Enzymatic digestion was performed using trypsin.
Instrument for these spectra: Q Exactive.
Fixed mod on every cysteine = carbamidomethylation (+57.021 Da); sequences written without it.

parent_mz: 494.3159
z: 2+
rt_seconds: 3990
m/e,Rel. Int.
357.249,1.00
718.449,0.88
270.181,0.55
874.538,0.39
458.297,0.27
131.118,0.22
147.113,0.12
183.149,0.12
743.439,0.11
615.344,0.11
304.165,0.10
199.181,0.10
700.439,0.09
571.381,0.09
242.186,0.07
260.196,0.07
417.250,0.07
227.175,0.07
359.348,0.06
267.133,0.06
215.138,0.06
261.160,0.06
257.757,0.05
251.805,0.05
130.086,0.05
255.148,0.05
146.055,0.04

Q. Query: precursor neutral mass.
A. The m/z less the proton mass (1.00728), all multiplied by 2, is 986.617 Da.

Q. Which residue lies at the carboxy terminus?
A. Lysine [K].

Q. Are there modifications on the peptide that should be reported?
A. Yes, this peptide has formylation on K2.

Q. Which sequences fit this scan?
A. LK(+27.99)FLTPLK (90%)

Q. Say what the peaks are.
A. 130.086 y(1)-NH3 | 147.113 y(1) | 215.138 LT internal | 242.186 a(2) | 260.196 y(2) | 261.160 FL internal | 270.181 b(2) | 304.165 K(+27.99)F internal | 357.249 y(3) | 417.250 b(3) | 458.297 y(4) | 571.381 y(5) | 700.439 y(6)-H2O | 718.449 y(6) | 874.538 y(7)

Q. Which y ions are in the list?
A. y1, y2, y3, y4, y5, y6 and y7.